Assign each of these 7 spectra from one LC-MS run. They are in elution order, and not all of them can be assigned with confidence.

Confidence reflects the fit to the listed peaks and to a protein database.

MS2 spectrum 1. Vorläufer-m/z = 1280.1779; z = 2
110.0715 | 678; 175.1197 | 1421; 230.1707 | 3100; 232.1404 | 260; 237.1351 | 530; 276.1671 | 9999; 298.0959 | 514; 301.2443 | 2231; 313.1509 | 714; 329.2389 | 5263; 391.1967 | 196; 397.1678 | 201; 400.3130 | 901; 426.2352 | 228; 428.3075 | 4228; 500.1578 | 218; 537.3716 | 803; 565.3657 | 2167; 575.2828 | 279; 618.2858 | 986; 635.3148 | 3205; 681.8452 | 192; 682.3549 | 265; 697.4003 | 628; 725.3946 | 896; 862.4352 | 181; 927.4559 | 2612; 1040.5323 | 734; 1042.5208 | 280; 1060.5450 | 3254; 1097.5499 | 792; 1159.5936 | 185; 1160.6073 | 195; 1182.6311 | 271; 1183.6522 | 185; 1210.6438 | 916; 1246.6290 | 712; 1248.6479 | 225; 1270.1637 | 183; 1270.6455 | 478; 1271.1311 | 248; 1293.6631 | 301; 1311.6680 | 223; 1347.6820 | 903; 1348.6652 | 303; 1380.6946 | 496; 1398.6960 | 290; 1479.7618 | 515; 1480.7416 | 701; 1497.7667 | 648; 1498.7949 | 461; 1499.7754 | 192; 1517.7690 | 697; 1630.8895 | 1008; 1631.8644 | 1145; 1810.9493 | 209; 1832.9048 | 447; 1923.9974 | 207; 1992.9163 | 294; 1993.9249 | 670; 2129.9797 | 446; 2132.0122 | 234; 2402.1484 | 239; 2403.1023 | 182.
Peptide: [+229.1629]-VVHC[+57.0215]SDLGLTSVPTNIPFDTR with an M+2 precursor, probability 99%
Ions assigned:
110.0715 | 678 "imm H"; 175.1197 | 1421 "y1"; 230.1707 | 3100 "whole tag"; 232.1404 | 260 "?"; 237.1351 | 530 "internal VH"; 276.1671 | 9999 "y2"; 298.0959 | 514 "internal HC[+57.0215]"; 301.2443 | 2231 "a1"; 313.1509 | 714 "internal PTN"; 329.2389 | 5263 "b1"; 391.1967 | 196 "y3"; 397.1678 | 201 "internal VHC[+57.0215]"; 400.3130 | 901 "a2"; 426.2352 | 228 "internal PTNI"; 428.3075 | 4228 "b2"; 500.1578 | 218 "internal HC[+57.0215]SD"; 537.3716 | 803 "a3"; 565.3657 | 2167 "b3"; 575.2828 | 279 "?"; 618.2858 | 986 "y5-NH3"; 635.3148 | 3205 "y5"; 681.8452 | 192 "?"; 682.3549 | 265 "?"; 697.4003 | 628 "a4"; 725.3946 | 896 "b4"; 862.4352 | 181 "y7"; 927.4559 | 2612 "b6"; 1040.5323 | 734 "b7"; 1042.5208 | 280 "y9-H2O"; 1060.5450 | 3254 "y9"; 1097.5499 | 792 "b8"; 1159.5936 | 185 "y10"; 1160.6073 | 195 "?"; 1182.6311 | 271 "?"; 1183.6522 | 185 "?"; 1210.6438 | 916 "b9"; 1246.6290 | 712 "y11"; 1248.6479 | 225 "?"; 1270.1637 | 183 "p-H2O^2"; 1270.6455 | 478 "p-NH3^2"; 1271.1311 | 248 "?"; 1293.6631 | 301 "b10-H2O"; 1311.6680 | 223 "b10"; 1347.6820 | 903 "y12"; 1348.6652 | 303 "?"; 1380.6946 | 496 "b11-H2O"; 1398.6960 | 290 "?"; 1479.7618 | 515 "b12-H2O"; 1480.7416 | 701 "?"; 1497.7667 | 648 "b12"; 1498.7949 | 461 "?"; 1499.7754 | 192 "y14-H2O"; 1517.7690 | 697 "y14"; 1630.8895 | 1008 "y15"; 1631.8644 | 1145 "?"; 1810.9493 | 209 "?"; 1832.9048 | 447 "y17"; 1923.9974 | 207 "?"; 1992.9163 | 294 "?"; 1993.9249 | 670 "?"; 2129.9797 | 446 "?"; 2132.0122 | 234 "?"; 2402.1484 | 239 "?"; 2403.1023 | 182 "?".

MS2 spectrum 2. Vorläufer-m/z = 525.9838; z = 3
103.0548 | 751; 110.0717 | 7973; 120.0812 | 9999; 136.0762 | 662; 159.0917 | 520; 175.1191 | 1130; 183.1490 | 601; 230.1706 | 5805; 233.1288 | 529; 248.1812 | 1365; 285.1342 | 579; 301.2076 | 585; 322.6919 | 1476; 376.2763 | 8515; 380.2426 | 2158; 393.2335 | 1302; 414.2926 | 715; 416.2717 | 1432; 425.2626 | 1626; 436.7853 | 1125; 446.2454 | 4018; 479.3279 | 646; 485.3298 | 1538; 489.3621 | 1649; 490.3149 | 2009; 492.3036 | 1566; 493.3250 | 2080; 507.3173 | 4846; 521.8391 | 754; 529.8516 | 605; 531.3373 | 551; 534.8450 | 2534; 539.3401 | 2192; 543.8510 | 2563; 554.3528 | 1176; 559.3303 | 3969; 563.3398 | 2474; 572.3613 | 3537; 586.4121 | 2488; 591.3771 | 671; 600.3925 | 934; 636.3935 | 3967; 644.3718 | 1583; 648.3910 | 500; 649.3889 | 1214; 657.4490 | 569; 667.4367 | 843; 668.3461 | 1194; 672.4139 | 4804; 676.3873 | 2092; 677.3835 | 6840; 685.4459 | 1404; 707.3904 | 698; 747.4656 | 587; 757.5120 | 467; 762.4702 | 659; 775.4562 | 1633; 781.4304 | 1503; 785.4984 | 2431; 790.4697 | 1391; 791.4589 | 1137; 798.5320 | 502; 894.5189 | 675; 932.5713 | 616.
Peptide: [+229.1629]-TDILLFHMK[+229.1629], probability 99%
Ions assigned:
103.0548 | 751 "?"; 110.0717 | 7973 "imm H"; 120.0812 | 9999 "imm F"; 136.0762 | 662 "?"; 159.0917 | 520 "?"; 175.1191 | 1130 "?"; 183.1490 | 601 "?"; 230.1706 | 5805 "whole tag"; 233.1288 | 529 "?"; 248.1812 | 1365 "?"; 285.1342 | 579 "internal FH"; 301.2076 | 585 "?"; 322.6919 | 1476 "y3^2"; 376.2763 | 8515 "y1"; 380.2426 | 2158 "?"; 393.2335 | 1302 "?"; 414.2926 | 715 "?"; 416.2717 | 1432 "?"; 425.2626 | 1626 "?"; 436.7853 | 1125 "?"; 446.2454 | 4018 "b2"; 479.3279 | 646 "?"; 485.3298 | 1538 "?"; 489.3621 | 1649 "?"; 490.3149 | 2009 "?"; 492.3036 | 1566 "?"; 493.3250 | 2080 "?"; 507.3173 | 4846 "y2"; 521.8391 | 754 "?"; 529.8516 | 605 "?"; 531.3373 | 551 "a3"; 534.8450 | 2534 "?"; 539.3401 | 2192 "?"; 543.8510 | 2563 "?"; 554.3528 | 1176 "?"; 559.3303 | 3969 "b3"; 563.3398 | 2474 "?"; 572.3613 | 3537 "?"; 586.4121 | 2488 "?"; 591.3771 | 671 "?"; 600.3925 | 934 "?"; 636.3935 | 3967 "?"; 644.3718 | 1583 "y3"; 648.3910 | 500 "?"; 649.3889 | 1214 "?"; 657.4490 | 569 "?"; 667.4367 | 843 "?"; 668.3461 | 1194 "?"; 672.4139 | 4804 "b4"; 676.3873 | 2092 "?"; 677.3835 | 6840 "?"; 685.4459 | 1404 "?"; 707.3904 | 698 "?"; 747.4656 | 587 "?"; 757.5120 | 467 "?"; 762.4702 | 659 "?"; 775.4562 | 1633 "?"; 781.4304 | 1503 "?"; 785.4984 | 2431 "b5"; 790.4697 | 1391 "?"; 791.4589 | 1137 "?"; 798.5320 | 502 "?"; 894.5189 | 675 "?"; 932.5713 | 616 "b6".

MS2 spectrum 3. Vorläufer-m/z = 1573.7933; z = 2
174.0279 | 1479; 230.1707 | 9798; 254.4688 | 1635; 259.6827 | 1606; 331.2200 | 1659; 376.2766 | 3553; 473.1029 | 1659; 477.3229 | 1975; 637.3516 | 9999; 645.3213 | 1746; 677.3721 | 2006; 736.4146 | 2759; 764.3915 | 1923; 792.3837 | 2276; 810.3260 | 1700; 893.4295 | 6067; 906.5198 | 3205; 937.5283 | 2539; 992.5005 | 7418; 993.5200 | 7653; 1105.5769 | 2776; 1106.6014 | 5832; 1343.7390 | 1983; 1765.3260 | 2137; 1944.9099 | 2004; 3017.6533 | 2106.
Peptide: [+229.1629]-TGPC[+57.0215]FTVISNQMC[+57.0215]QGQLSGIVC[+57.0215]TK[+229.1629] with an M+2 precursor, probability 80%; else [+229.1629]-TGPC[+57.0215]FTVISN[+0.9840]QMC[+57.0215]QGQLSGIVC[+57.0215]TK[+229.1629] with an M+1 precursor, probability 5%; else none of these, probability 15%
Deamidation and a 13C precursor both add about 1 Da.
Ions assigned for the leading candidate:
174.0279 | 1479 "?"; 230.1707 | 9798 "whole tag"; 254.4688 | 1635 "?"; 259.6827 | 1606 "?"; 331.2200 | 1659 "b1"; 376.2766 | 3553 "y1"; 473.1029 | 1659 "?"; 477.3229 | 1975 "y2"; 637.3516 | 9999 "y3"; 645.3213 | 1746 "b4"; 677.3721 | 2006 "?"; 736.4146 | 2759 "y4"; 764.3915 | 1923 "a5"; 792.3837 | 2276 "b5"; 810.3260 | 1700 "?"; 893.4295 | 6067 "b6"; 906.5198 | 3205 "y6"; 937.5283 | 2539 "?"; 992.5005 | 7418 "b7"; 993.5200 | 7653 "?"; 1105.5769 | 2776 "b8"; 1106.6014 | 5832 "?"; 1343.7390 | 1983 "?"; 1765.3260 | 2137 "?"; 1944.9099 | 2004 "?"; 3017.6533 | 2106 "?".

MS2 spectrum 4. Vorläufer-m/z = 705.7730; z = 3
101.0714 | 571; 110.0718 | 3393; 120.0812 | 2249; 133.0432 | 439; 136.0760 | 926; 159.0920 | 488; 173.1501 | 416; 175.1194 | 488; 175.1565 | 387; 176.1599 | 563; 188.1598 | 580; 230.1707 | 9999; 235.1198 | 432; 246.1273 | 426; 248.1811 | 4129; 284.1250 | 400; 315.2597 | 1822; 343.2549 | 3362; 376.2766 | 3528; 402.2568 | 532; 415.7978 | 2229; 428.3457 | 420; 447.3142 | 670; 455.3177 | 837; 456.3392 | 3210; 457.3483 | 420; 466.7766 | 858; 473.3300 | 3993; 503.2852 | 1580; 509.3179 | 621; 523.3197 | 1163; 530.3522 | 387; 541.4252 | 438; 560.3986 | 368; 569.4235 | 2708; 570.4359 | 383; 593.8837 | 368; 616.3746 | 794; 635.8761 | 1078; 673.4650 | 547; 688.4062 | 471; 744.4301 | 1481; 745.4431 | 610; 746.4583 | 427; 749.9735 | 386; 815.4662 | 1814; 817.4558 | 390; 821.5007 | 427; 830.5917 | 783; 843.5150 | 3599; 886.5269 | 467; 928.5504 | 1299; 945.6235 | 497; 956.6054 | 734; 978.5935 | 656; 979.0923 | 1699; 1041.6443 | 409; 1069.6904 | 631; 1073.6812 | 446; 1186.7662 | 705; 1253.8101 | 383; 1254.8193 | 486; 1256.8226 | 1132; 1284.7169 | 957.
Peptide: [+229.1629]-IC[+57.0215]IQAILQDK[+229.1629]PK[+229.1629] with an M+1 precursor, probability 99%
Ions assigned:
101.0714 | 571 "imm Q"; 110.0718 | 3393 "?"; 120.0812 | 2249 "?"; 133.0432 | 439 "imm C(cam)"; 136.0760 | 926 "?"; 159.0920 | 488 "?"; 173.1501 | 416 "?"; 175.1194 | 488 "?"; 175.1565 | 387 "?"; 176.1599 | 563 "?"; 188.1598 | 580 "?"; 230.1707 | 9999 "whole tag"; 235.1198 | 432 "?"; 246.1273 | 426 "?"; 248.1811 | 4129 "?"; 284.1250 | 400 "?"; 315.2597 | 1822 "a1"; 343.2549 | 3362 "b1"; 376.2766 | 3528 "y1"; 402.2568 | 532 "?"; 415.7978 | 2229 "y3^2"; 428.3457 | 420 "?"; 447.3142 | 670 "?"; 455.3177 | 837 "y2-H2O"; 456.3392 | 3210 "?"; 457.3483 | 420 "?"; 466.7766 | 858 "?"; 473.3300 | 3993 "y2"; 503.2852 | 1580 "b2"; 509.3179 | 621 "?"; 523.3197 | 1163 "?"; 530.3522 | 387 "?"; 541.4252 | 438 "?"; 560.3986 | 368 "?"; 569.4235 | 2708 "?"; 570.4359 | 383 "?"; 593.8837 | 368 "y6^2"; 616.3746 | 794 "b3"; 635.8761 | 1078 "?"; 673.4650 | 547 "?"; 688.4062 | 471 "?"; 744.4301 | 1481 "b4"; 745.4431 | 610 "?"; 746.4583 | 427 "?"; 749.9735 | 386 "y9^2"; 815.4662 | 1814 "b5"; 817.4558 | 390 "?"; 821.5007 | 427 "b10^2"; 830.5917 | 783 "y3"; 843.5150 | 3599 "?"; 886.5269 | 467 "y11^2"; 928.5504 | 1299 "b6"; 945.6235 | 497 "y4"; 956.6054 | 734 "?"; 978.5935 | 656 "?"; 979.0923 | 1699 "?"; 1041.6443 | 409 "b7"; 1069.6904 | 631 "?"; 1073.6812 | 446 "y5"; 1186.7662 | 705 "y6"; 1253.8101 | 383 "?"; 1254.8193 | 486 "?"; 1256.8226 | 1132 "?"; 1284.7169 | 957 "b9".

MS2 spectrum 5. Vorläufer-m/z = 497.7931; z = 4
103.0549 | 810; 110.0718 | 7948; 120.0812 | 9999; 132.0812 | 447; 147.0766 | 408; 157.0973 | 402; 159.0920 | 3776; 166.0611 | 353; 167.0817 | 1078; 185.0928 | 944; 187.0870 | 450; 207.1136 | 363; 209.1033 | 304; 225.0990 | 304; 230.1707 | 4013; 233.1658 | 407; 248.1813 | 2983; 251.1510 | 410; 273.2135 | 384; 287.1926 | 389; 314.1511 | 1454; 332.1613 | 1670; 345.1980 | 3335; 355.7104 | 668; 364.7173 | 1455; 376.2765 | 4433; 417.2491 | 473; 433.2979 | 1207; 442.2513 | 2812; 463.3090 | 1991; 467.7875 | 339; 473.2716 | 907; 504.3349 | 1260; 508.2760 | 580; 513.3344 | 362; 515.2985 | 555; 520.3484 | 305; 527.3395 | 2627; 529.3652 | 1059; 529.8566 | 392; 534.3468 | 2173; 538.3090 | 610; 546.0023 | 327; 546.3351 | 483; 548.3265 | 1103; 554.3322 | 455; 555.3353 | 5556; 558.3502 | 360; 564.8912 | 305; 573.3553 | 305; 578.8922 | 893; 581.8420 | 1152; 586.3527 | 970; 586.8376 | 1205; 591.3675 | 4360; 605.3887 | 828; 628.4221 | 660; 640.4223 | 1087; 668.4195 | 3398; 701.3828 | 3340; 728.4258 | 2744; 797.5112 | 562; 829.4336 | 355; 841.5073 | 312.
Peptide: [+229.1629]-DPILFPSFIHSQK[+229.1629] with an M+1 precursor, probability 99%
Ions assigned:
103.0549 | 810 "?"; 110.0718 | 7948 "imm H"; 120.0812 | 9999 "imm F"; 132.0812 | 447 "?"; 147.0766 | 408 "?"; 157.0973 | 402 "internal PS-CO"; 159.0920 | 3776 "?"; 166.0611 | 353 "?"; 167.0817 | 1078 "internal PS-H2O"; 185.0928 | 944 "internal PS"; 187.0870 | 450 "?"; 207.1136 | 363 "?"; 209.1033 | 304 "?"; 225.0990 | 304 "internal HS"; 230.1707 | 4013 "whole tag"; 233.1658 | 407 "?"; 248.1813 | 2983 "?"; 251.1510 | 410 "internal IH"; 273.2135 | 384 "?"; 287.1926 | 389 "?"; 314.1511 | 1454 "internal FPS-H2O"; 332.1613 | 1670 "internal FPS"; 345.1980 | 3335 "b1"; 355.7104 | 668 "y4-H2O^2"; 364.7173 | 1455 "y4^2"; 376.2765 | 4433 "y1"; 417.2491 | 473 "?"; 433.2979 | 1207 "?"; 442.2513 | 2812 "b2"; 463.3090 | 1991 "?"; 467.7875 | 339 "?"; 473.2716 | 907 "?"; 504.3349 | 1260 "y2"; 508.2760 | 580 "?"; 513.3344 | 362 "?"; 515.2985 | 555 "?"; 520.3484 | 305 "?"; 527.3395 | 2627 "a3"; 529.3652 | 1059 "?"; 529.8566 | 392 "?"; 534.3468 | 2173 "?"; 538.3090 | 610 "y7^2"; 546.0023 | 327 "?"; 546.3351 | 483 "?"; 548.3265 | 1103 "y12^3"; 554.3322 | 455 "?"; 555.3353 | 5556 "b3"; 558.3502 | 360 "?"; 564.8912 | 305 "?"; 573.3553 | 305 "y3-H2O"; 578.8922 | 893 "?"; 581.8420 | 1152 "?"; 586.3527 | 970 "?"; 586.8376 | 1205 "y8^2"; 591.3675 | 4360 "y3"; 605.3887 | 828 "?"; 628.4221 | 660 "?"; 640.4223 | 1087 "a4"; 668.4195 | 3398 "b4"; 701.3828 | 3340 "?"; 728.4258 | 2744 "y4"; 797.5112 | 562 "?"; 829.4336 | 355 "?"; 841.5073 | 312 "y5".

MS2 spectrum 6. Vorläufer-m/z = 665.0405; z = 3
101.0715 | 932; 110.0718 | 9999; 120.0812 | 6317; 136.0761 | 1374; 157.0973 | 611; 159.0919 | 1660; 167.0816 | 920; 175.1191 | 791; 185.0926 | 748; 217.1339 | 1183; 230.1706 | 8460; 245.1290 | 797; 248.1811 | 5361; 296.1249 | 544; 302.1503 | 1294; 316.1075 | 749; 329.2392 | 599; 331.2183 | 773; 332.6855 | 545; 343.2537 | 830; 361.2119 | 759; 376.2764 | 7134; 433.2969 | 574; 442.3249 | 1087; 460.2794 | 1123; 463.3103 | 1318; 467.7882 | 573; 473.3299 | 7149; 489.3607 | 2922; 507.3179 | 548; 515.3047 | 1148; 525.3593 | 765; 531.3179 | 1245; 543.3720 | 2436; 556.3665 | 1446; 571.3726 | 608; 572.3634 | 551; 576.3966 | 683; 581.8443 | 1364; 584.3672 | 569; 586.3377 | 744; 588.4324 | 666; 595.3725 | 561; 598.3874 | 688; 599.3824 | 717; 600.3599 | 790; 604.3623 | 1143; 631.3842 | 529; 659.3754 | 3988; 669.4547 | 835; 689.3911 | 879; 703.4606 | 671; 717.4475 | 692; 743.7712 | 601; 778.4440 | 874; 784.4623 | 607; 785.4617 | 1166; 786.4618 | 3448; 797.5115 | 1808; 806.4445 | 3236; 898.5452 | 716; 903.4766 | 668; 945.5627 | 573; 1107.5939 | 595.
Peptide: [+229.1629]-MVAQFPFGVPSEPK[+229.1629] with an M+1 precursor, probability 99%
Ions assigned:
101.0715 | 932 "imm Q"; 110.0718 | 9999 "?"; 120.0812 | 6317 "imm F"; 136.0761 | 1374 "?"; 157.0973 | 611 "?"; 159.0919 | 1660 "?"; 167.0816 | 920 "?"; 175.1191 | 791 "?"; 185.0926 | 748 "?"; 217.1339 | 1183 "?"; 230.1706 | 8460 "whole tag"; 245.1290 | 797 "?"; 248.1811 | 5361 "?"; 296.1249 | 544 "?"; 302.1503 | 1294 "internal PFG"; 316.1075 | 749 "?"; 329.2392 | 599 "?"; 331.2183 | 773 "?"; 332.6855 | 545 "?"; 343.2537 | 830 "?"; 361.2119 | 759 "b1"; 376.2764 | 7134 "y1"; 433.2969 | 574 "?"; 442.3249 | 1087 "?"; 460.2794 | 1123 "b2"; 463.3103 | 1318 "?"; 467.7882 | 573 "?"; 473.3299 | 7149 "y2"; 489.3607 | 2922 "?"; 507.3179 | 548 "?"; 515.3047 | 1148 "?"; 525.3593 | 765 "?"; 531.3179 | 1245 "b3"; 543.3720 | 2436 "?"; 556.3665 | 1446 "?"; 571.3726 | 608 "?"; 572.3634 | 551 "?"; 576.3966 | 683 "?"; 581.8443 | 1364 "?"; 584.3672 | 569 "y3-H2O"; 586.3377 | 744 "?"; 588.4324 | 666 "?"; 595.3725 | 561 "?"; 598.3874 | 688 "?"; 599.3824 | 717 "?"; 600.3599 | 790 "?"; 604.3623 | 1143 "?"; 631.3842 | 529 "a4"; 659.3754 | 3988 "b4"; 669.4547 | 835 "?"; 689.3911 | 879 "?"; 703.4606 | 671 "?"; 717.4475 | 692 "?"; 743.7712 | 601 "?"; 778.4440 | 874 "?"; 784.4623 | 607 "?"; 785.4617 | 1166 "?"; 786.4618 | 3448 "y5"; 797.5115 | 1808 "?"; 806.4445 | 3236 "b5"; 898.5452 | 716 "?"; 903.4766 | 668 "?"; 945.5627 | 573 "?"; 1107.5939 | 595 "b8".

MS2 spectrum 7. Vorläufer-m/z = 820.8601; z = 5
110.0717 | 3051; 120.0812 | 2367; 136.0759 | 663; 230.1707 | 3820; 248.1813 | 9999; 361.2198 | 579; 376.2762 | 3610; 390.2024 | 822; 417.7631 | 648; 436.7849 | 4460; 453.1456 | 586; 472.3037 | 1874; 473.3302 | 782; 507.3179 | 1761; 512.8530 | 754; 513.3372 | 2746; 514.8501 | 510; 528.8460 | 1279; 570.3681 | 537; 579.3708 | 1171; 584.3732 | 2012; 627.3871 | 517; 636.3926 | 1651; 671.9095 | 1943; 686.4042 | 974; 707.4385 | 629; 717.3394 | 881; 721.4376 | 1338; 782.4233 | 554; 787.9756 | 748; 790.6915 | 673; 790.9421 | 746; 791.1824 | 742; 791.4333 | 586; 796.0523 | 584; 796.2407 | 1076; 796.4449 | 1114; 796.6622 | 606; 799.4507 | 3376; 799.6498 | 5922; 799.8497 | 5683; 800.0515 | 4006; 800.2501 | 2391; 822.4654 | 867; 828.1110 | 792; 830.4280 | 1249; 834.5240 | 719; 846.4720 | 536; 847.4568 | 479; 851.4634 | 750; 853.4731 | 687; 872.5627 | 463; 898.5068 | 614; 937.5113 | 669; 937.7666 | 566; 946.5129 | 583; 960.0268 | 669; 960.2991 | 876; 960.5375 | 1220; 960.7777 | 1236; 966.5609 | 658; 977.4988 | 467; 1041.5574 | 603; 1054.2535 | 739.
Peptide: [+229.1629]-K[+229.1629]VADALTNAVAHVDDM[+15.9949]PNALSALSDLHAHK[+229.1629]LR with an M+3 precursor, probability 45%; else [+229.1629]-K[+229.1629]VADALTNAVAHVDDMP[+15.9949]NALSALSDLHAHK[+229.1629]LR with an M+3 precursor, probability 10%; else none of these, probability 45%
Same sequence; the site is what is uncertain.
Ions assigned for the leading candidate:
110.0717 | 3051 "imm H"; 120.0812 | 2367 "?"; 136.0759 | 663 "?"; 230.1707 | 3820 "whole tag"; 248.1813 | 9999 "?"; 361.2198 | 579 "?"; 376.2762 | 3610 "?"; 390.2024 | 822 "?"; 417.7631 | 648 "?"; 436.7849 | 4460 "b4^2"; 453.1456 | 586 "?"; 472.3037 | 1874 "b5^2"; 473.3302 | 782 "?"; 507.3179 | 1761 "?"; 512.8530 | 754 "?"; 513.3372 | 2746 "?"; 514.8501 | 510 "?"; 528.8460 | 1279 "b6^2"; 570.3681 | 537 "b7-H2O^2"; 579.3708 | 1171 "b7^2"; 584.3732 | 2012 "?"; 627.3871 | 517 "b8-H2O^2"; 636.3926 | 1651 "b8^2"; 671.9095 | 1943 "b9^2"; 686.4042 | 974 "?"; 707.4385 | 629 "?"; 717.3394 | 881 "?"; 721.4376 | 1338 "b10^2"; 782.4233 | 554 "?"; 787.9756 | 748 "?"; 790.6915 | 673 "?"; 790.9421 | 746 "?"; 791.1824 | 742 "?"; 791.4333 | 586 "?"; 796.0523 | 584 "?"; 796.2407 | 1076 "?"; 796.4449 | 1114 "?"; 796.6622 | 606 "?"; 799.4507 | 3376 "?"; 799.6498 | 5922 "?"; 799.8497 | 5683 "?"; 800.0515 | 4006 "?"; 800.2501 | 2391 "?"; 822.4654 | 867 "?"; 828.1110 | 792 "?"; 830.4280 | 1249 "?"; 834.5240 | 719 "?"; 846.4720 | 536 "?"; 847.4568 | 479 "?"; 851.4634 | 750 "?"; 853.4731 | 687 "?"; 872.5627 | 463 "b4"; 898.5068 | 614 "?"; 937.5113 | 669 "?"; 937.7666 | 566 "?"; 946.5129 | 583 "?"; 960.0268 | 669 "?"; 960.2991 | 876 "?"; 960.5375 | 1220 "?"; 960.7777 | 1236 "?"; 966.5609 | 658 "?"; 977.4988 | 467 "?"; 1041.5574 | 603 "?"; 1054.2535 | 739 "?".

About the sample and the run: The sample material stems from Homo sapiens. The protease used was trypsin. Precursors were fragmented using HCD; instrument: Q Exactive.